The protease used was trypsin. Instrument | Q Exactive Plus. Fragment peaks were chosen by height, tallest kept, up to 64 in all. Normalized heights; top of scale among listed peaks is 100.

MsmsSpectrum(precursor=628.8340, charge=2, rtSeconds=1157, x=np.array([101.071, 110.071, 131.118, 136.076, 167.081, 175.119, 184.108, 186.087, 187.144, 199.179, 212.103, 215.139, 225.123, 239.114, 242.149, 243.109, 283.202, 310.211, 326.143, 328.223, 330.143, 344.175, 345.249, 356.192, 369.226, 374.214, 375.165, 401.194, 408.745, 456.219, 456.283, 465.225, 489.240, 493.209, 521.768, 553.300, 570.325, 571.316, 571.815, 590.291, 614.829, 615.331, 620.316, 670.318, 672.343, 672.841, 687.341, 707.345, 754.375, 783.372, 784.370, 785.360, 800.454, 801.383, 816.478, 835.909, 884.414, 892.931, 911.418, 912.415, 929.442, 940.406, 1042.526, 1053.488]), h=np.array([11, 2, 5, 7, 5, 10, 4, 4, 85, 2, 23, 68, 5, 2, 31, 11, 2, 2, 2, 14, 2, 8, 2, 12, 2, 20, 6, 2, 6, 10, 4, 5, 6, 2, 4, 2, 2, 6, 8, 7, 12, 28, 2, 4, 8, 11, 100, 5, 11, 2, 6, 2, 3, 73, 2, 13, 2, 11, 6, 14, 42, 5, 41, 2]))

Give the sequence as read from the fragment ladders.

Neutral mass 1255.653 Da (precursor m/z 628.8340, 2+).

y ladder from the C-terminus, baseline water + proton = 19.018:
y1 175.119: +156.101 = R
y3 374.214: +199.095 = a gap that fits A + Q (order open)
y4 489.240: +115.026 = D
y5 590.291: +101.051 = T
y6 687.341: +97.050 = P
y7 801.383: +114.042 = N
y8 929.442: +128.059 = Q
y9 1042.526: +113.084 = L/I
From the final y ion to the whole peptide (MH+): 214.13 = a gap that fits L/I + T (order open)

The b series is read from the N-terminus and starts from a proton (1.007):
b2 215.139: +214.132 = a gap that fits L/I + T (order open)
b3 328.223: +113.084 = L/I
b4 456.283: +128.060 = Q
b5 570.325: +114.042 = N

What the steps support is [214.132 Da]LQNPTD[199.095 Da]R; they leave the rest open. L is written for L/I.

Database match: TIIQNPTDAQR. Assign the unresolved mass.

214.132: TI, 214.132 by calculation
199.095: AQ, 199.096 by calculation
Peptide mass: 1255.652 Da (calculated).

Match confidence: very strong
Matched peaks: 687.34 is y6+ | 187.14 is a2+ | 801.38 is y7+ | 215.14 is b2+ | 929.44 is y8+ | 1042.53 is y9+ | 242.15 is int. IQ | 212.10 is int. NP | 374.21 is y3+ | 912.42 is y8-NH3+ | 328.22 is b3+ | 356.19 is int. IQN | 101.07 is Imm-Q | 243.11 is int. QN | 175.12 is y1+ | 456.22 is y8-H2O++ | 344.18 is y6++ | 590.29 is y5+ | 489.24 is y4+ | 465.23 is y8++ | 184.11 is int. NP-CO | 456.28 is b4+ | 521.77 is y9++ | 670.32 is y6-NH3+ | 570.33 is b5+ | 783.37 is y7-H2O+ | 310.21 is b3-H2O+ | 620.32 is parent-NH3++ | 401.19 is y7++ | 553.30 is b5-NH3+